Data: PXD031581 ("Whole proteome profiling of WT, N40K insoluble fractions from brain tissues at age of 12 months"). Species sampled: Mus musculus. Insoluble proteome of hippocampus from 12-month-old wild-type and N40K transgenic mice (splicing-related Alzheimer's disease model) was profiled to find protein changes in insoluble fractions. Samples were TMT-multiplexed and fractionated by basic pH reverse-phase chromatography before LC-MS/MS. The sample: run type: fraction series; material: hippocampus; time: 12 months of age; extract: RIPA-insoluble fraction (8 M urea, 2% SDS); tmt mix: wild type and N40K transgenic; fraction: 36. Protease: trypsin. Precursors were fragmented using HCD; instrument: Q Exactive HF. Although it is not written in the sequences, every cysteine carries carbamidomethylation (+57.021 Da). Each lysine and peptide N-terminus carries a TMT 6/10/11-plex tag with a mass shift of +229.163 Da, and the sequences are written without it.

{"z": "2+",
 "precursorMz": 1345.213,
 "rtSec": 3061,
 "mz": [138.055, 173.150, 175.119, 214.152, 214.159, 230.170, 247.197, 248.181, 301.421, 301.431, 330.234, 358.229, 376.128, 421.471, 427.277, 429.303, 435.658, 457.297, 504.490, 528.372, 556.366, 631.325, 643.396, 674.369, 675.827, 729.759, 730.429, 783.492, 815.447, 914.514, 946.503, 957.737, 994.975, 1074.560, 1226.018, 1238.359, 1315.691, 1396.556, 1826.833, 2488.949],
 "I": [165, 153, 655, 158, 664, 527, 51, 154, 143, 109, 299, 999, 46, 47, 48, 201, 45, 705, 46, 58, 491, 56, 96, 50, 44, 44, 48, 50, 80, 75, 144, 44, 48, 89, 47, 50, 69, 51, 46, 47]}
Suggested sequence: QVVSSSEQLQSCQAEIIELRR (prob. 90%)
PTMs: only the fixed ones
Molecular formula: C109[13C]4H194N33[15N]O39S
Matched intensity: 63%
Bond coverage: 8 of 20
Order taken from the database: S6-E7, L9-R20
What each peak is: 175.119 [y1] | 358.229 [b1] | 457.297 [b2] | 556.366 [b3] | 643.396 [b4] | 730.429 [b5] | 946.503 [b7] | 1074.560 [b8] | 427.277 [y3-17] | 330.234 [a1] | 429.303 [a2] | 528.372 [a3] | 376.128 [QSC internal] | 230.170 [tag ion]